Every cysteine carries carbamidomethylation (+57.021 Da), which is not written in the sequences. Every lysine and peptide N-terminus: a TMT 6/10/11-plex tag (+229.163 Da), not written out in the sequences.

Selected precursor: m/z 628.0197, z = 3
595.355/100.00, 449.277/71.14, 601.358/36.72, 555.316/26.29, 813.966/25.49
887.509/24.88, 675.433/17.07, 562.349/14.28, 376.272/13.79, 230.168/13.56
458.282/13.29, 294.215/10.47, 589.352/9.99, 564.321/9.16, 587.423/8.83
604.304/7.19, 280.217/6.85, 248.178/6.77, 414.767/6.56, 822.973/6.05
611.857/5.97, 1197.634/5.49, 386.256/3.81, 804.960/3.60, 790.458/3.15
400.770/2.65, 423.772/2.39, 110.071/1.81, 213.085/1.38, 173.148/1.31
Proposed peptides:
* KPSGS[Phospho]PDLWK, probability 0.99
Modifications: phosphorylation on S5
Molecular formula: C75[13C]12H140N16[15N]3O24P
Monoisotopic mass: 1881.0370 Da
Precursor error: +0.2 ppm
Explained intensity: 73%
Cleavages seen: 8 of 9
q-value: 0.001
Source protein: Chromosome alignment-maintaining phosphoprotein 1 (CHAMP1, Q96JM3)
Protein positions: 441-450
Organism: Homo sapiens
Measured neutral mass: 1881.037 Da
Fragment matches: parent-H3PO4^3 at 595.355; b5-H3PO4^2 at 449.277; b7-H3PO4^2 at 555.316; y5 at 887.509; y3 at 675.433; y2 at 562.349; y1 at 376.272; tag ion at 230.168; b1^2 at 294.215; b1 at 587.423; b7^2 at 604.304; b4^2 at 414.767; b8-H3PO4^2 at 611.857; y9-H3PO4 at 1197.634; b3^2 at 386.256; y4 at 790.458; int. PD at 213.085

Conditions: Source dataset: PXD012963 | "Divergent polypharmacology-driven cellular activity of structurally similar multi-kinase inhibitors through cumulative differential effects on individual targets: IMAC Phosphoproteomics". Sample species: Homo sapiens. Sample conditions: strain: NCI-H1155; material: cells; health: lung cancer cell line; dose: 1 µM; time: 3 h; extract: IMAC phosphopeptide enrichment; tmt channels: DMSO vehicle, foretinib, cabozantinib (duplicates each). Digestion was done with trypsin. Tandem mass spectra were obtained on Q Exactive.